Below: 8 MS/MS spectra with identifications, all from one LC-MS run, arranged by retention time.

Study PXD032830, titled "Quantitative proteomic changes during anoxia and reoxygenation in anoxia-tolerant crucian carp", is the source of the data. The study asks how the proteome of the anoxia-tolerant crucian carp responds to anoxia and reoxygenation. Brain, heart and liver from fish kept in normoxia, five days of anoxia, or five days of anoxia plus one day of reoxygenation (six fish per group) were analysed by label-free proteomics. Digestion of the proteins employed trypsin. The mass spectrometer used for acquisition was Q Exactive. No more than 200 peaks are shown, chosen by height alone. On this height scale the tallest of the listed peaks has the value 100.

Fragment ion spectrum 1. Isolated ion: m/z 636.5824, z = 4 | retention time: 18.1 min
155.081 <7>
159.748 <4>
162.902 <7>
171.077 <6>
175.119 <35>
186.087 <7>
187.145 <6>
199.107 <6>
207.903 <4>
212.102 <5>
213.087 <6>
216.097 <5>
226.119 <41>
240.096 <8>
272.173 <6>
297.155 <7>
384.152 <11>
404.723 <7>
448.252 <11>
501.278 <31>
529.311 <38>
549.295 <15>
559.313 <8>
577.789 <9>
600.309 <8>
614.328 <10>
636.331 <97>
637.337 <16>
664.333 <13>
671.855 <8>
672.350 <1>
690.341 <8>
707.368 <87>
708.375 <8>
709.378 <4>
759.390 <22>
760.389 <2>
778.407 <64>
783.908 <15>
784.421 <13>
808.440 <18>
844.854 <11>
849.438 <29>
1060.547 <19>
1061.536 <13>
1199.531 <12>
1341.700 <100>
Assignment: VPQAQQRPPPQGGPQQTAASTTAAR (confidence 0.90)
Error: +0.2 ppm
Share of listed intensity explained: 30%
Measured neutral mass: 2542.300 Da
Order not fixed by the main ion series: V1-R7, P8-Q11, P14-Q15, T17-A24
Peak assignments: {"175.119": "y1", "849.438": "y9", "808.440": "b7", "404.723": "b7^2", "614.328": "b11^2", "1341.700": "b13", "783.908": "b15^2", "501.278": "y5-18", "212.102": "int. GGP", "297.155": "int. PQA"}

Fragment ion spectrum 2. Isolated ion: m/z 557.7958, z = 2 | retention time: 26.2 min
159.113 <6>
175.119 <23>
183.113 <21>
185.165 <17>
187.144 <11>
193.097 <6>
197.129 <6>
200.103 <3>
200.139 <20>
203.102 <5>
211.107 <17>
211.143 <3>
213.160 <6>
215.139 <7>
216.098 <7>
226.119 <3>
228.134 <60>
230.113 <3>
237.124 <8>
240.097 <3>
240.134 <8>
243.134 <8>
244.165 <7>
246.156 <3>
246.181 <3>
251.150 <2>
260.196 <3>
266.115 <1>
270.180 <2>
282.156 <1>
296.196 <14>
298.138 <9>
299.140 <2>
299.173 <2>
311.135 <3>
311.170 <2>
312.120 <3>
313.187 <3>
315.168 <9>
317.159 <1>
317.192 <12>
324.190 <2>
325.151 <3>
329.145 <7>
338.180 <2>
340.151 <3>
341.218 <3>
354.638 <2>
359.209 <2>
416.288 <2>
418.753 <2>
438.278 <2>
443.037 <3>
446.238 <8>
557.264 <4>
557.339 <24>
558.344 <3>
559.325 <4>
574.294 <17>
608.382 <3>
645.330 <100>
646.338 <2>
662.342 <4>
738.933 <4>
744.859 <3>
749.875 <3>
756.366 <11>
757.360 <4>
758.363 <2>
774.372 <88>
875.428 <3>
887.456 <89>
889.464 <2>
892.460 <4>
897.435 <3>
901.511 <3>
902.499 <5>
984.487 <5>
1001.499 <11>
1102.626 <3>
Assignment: LNIEAQEAAR (confidence 0.99)
Error: -0.7 ppm
Share of listed intensity explained: 64%
Measured neutral mass: 1113.577 Da
Order not fixed by the main ion series: none
Peak assignments: {"175.119": "y1", "246.156": "y2", "317.192": "y3", "446.238": "y4", "574.294": "y5", "645.330": "y6", "774.372": "y7", "887.456": "y8", "1001.499": "y9", "228.134": "b2", "341.218": "b3", "756.366": "y7-18", "211.107": "b2-17", "324.190": "b3-17", "200.139": "a2", "200.103": "int. AQ", "215.139": "int. IE-28", "243.134": "int. IE", "311.135": "int. EAQ-18", "329.145": "int. EAQ", "646.338": "y6 isotope"}

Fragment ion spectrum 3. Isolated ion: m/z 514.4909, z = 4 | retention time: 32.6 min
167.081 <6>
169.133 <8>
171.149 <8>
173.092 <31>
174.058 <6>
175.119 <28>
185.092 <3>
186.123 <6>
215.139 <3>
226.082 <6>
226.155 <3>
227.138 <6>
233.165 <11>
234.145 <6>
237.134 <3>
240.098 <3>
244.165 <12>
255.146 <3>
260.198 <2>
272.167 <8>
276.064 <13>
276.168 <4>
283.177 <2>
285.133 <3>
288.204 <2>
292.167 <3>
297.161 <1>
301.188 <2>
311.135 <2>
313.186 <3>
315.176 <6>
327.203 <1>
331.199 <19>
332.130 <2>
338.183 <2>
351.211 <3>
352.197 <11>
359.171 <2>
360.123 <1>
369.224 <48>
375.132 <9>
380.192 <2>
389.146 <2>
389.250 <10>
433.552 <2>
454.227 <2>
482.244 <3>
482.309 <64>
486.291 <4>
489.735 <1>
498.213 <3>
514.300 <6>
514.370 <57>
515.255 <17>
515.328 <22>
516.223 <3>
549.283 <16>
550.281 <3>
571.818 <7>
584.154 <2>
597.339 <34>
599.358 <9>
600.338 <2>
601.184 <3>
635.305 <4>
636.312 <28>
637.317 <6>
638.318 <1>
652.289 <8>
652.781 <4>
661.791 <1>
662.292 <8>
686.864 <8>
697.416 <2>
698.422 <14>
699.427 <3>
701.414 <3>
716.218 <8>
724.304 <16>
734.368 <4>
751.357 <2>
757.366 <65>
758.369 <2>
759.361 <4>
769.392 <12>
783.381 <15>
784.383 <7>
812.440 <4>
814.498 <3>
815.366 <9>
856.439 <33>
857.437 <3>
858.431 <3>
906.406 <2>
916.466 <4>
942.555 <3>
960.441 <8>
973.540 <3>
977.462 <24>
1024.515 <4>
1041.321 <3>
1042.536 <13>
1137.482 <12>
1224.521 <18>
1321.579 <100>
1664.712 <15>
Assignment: VYKLDDPSC(cam)PRPEC(cam)YR (confidence 0.99)
Error: -0.2 ppm
Share of listed intensity explained: 23%
Measured neutral mass: 2053.934 Da
Order not fixed by the main ion series: V1-K3, L4-D6, P10-R11, P12-E13
Peak assignments: {"175.119": "y1", "338.183": "y2", "498.213": "y3", "724.304": "y5", "977.462": "y7", "1137.482": "y8", "1224.521": "y9", "1321.579": "y10", "1664.712": "y13", "734.368": "b6", "960.441": "y7-17", "652.289": "y10-18^2", "652.781": "y10-17^2", "359.171": "b6-17^2", "351.211": "int. PRP"}
Likely also present: ENFSC(cam)LTR/2 at m/z 513.74, with y2 276.168, y3 389.250, y4 549.283, y5 636.312, y6 783.381

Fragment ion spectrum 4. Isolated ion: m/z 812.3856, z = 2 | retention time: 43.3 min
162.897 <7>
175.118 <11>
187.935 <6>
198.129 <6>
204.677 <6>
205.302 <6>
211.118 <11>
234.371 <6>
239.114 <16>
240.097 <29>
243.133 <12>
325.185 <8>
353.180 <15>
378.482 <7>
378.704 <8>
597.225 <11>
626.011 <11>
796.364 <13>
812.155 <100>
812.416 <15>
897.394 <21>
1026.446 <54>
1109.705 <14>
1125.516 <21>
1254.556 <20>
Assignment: QQLEVETSAENYGR (confidence 0.90)
Error: +1.9 ppm
Share of listed intensity explained: 44%
Measured neutral mass: 1622.757 Da
Order not fixed by the main ion series: Q1-L3, E6-T7, S8-G13
Peak assignments: {"175.118": "y1", "796.364": "y7", "1026.446": "y9", "1125.516": "y10", "1254.556": "y11", "239.114": "b2-18", "240.097": "b2-17", "353.180": "b3-17", "243.133": "int. LE"}

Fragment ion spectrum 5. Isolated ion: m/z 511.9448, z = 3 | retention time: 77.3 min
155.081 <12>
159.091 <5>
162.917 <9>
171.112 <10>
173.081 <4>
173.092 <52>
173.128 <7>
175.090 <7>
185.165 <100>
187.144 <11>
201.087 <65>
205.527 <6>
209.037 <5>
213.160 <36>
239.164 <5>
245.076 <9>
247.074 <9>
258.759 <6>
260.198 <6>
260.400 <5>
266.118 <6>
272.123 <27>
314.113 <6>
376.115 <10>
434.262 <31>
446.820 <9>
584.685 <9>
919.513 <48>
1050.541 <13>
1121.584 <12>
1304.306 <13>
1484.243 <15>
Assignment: LVAEAMDELKSSIK (confidence 0.90)
Error: +0.4 ppm
Share of listed intensity explained: 75%
Measured neutral mass: 1532.813 Da
Order not fixed by the main ion series: L1-V2, A3-E4, D7-K10, I13-K14
Peak assignments: {"260.198": "y2", "434.262": "y4", "919.513": "y8", "1050.541": "y9", "1121.584": "y10", "213.160": "b2", "185.165": "a2", "171.112": "int. VA", "173.092": "int. AE-28", "201.087": "int. AE", "245.076": "int. DE", "247.074": "int. MD", "272.123": "int. AEA", "376.115": "int. MDE"}

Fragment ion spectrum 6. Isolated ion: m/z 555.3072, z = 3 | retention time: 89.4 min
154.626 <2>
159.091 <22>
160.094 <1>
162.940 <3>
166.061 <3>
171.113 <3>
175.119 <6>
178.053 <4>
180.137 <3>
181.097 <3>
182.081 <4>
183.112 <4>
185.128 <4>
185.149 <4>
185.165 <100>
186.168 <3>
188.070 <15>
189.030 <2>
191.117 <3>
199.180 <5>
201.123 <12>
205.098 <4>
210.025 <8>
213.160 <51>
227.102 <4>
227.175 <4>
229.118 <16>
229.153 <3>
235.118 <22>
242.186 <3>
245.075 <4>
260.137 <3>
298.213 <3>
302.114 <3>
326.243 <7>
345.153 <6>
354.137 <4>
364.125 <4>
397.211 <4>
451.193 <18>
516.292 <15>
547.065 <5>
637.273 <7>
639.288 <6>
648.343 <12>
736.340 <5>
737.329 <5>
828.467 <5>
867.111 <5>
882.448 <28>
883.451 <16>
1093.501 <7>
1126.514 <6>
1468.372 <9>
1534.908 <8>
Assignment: VLLVIDEPHTDWVK (confidence 0.90)
Error: +1.0 ppm
Share of listed intensity explained: 66%
Measured neutral mass: 1662.900 Da
Order not fixed by the main ion series: V1-L2, V4-I5, D6-E7, P8-K14
Peak assignments: {"882.448": "y7", "1126.514": "y9", "213.160": "b2", "326.243": "b3", "229.153": "y2-17", "185.165": "a2", "199.180": "int. LL-28", "201.123": "int. ID-28", "227.102": "int. EP", "227.175": "int. LL", "229.118": "int. ID", "235.118": "int. PH", "245.075": "int. DE", "302.114": "int. DW", "354.137": "int. HTD", "451.193": "int. PHTD", "637.273": "int. PHTDW", "736.340": "int. PHTDWV", "159.091": "W immonium", "160.094": "W immonium isotope", "186.168": "a2 isotope", "883.451": "y7 isotope"}

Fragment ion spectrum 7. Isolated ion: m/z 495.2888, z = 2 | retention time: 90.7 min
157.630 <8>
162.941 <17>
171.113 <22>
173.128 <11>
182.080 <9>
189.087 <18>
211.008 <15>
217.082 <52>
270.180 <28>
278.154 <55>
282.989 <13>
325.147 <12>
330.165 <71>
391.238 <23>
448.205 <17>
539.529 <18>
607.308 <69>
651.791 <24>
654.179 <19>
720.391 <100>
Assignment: LGVLSELMK (confidence 0.99)
Error: +0.3 ppm
Share of listed intensity explained: 73%
Measured neutral mass: 988.563 Da
Order not fixed by the main ion series: L1-G2, S5-E6, M8-K9
Peak assignments: {"278.154": "y2", "391.238": "y3", "607.308": "y5", "720.391": "y6", "171.113": "b2", "270.180": "b3", "189.087": "int. SE-28", "217.082": "int. SE", "330.165": "int. LSE"}

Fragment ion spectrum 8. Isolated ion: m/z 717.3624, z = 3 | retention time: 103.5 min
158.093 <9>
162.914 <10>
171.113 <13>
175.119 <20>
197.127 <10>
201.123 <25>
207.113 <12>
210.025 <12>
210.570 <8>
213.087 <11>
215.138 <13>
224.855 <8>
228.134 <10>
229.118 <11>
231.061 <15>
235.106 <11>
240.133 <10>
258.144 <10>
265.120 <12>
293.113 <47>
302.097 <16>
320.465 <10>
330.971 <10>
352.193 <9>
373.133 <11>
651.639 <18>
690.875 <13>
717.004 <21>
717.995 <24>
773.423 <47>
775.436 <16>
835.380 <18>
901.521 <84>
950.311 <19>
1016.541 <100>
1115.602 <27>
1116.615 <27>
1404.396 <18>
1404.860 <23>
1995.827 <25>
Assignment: SGLDDAAYELVDKNLNVGTR (confidence 0.90)
Error: +0.1 ppm
Share of listed intensity explained: 44%
Measured neutral mass: 2149.065 Da
Order not fixed by the main ion series: S1-L3, D4-L10, N14-T19
Peak assignments: {"175.119": "y1", "773.423": "y7", "901.521": "y8", "1016.541": "y9", "1115.602": "y10", "258.144": "b3", "158.093": "y1-17", "240.133": "b3-18", "302.097": "int. DDA", "373.133": "int. DDAA", "1116.615": "y10 isotope"}